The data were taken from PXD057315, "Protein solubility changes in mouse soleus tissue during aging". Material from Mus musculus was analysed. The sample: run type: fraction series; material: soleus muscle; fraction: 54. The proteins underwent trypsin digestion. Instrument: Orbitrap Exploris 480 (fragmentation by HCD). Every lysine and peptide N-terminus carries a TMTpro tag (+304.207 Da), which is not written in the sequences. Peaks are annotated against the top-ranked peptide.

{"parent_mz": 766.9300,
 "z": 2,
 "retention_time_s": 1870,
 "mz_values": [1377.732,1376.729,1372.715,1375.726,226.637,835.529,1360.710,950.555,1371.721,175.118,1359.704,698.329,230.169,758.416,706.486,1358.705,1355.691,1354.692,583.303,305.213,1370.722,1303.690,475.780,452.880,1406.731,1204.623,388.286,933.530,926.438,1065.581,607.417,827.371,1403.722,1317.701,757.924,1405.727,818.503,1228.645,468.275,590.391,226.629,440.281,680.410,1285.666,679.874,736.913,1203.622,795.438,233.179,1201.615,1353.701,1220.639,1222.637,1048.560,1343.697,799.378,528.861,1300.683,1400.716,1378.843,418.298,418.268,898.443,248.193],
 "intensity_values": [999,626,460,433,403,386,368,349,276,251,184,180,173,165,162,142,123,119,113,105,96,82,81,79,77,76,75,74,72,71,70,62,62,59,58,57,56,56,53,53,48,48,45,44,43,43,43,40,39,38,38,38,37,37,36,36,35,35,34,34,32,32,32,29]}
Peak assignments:
m/z 175.12: y1
m/z 305.21: whole tag
m/z 418.27: y4^2
m/z 440.28: a1
m/z 468.28: b1
m/z 475.78: y5^2
m/z 583.30: b2
m/z 590.39: y2-17
m/z 607.42: y2
m/z 679.87: b6^2
m/z 698.33: b3
m/z 706.49: y3
m/z 757.92: p-18^2
m/z 758.42: p-17^2
m/z 799.38: a4
m/z 818.50: y4-17
m/z 827.37: b4
m/z 835.53: y4
m/z 898.44: a5
m/z 926.44: b5
m/z 933.53: y5-17
m/z 950.56: y5
m/z 1048.56: y6-17
m/z 1065.58: y6
Peptide candidates:
* YDDEVKR [99%]
Modified residues: only the fixed ones
Precursor error: -2.4 ppm
Bonds covered: 6 of 6
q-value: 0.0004
Species: Mus musculus
Measured neutral mass: 1531.845 Da
Order not fixed by the main ion series: none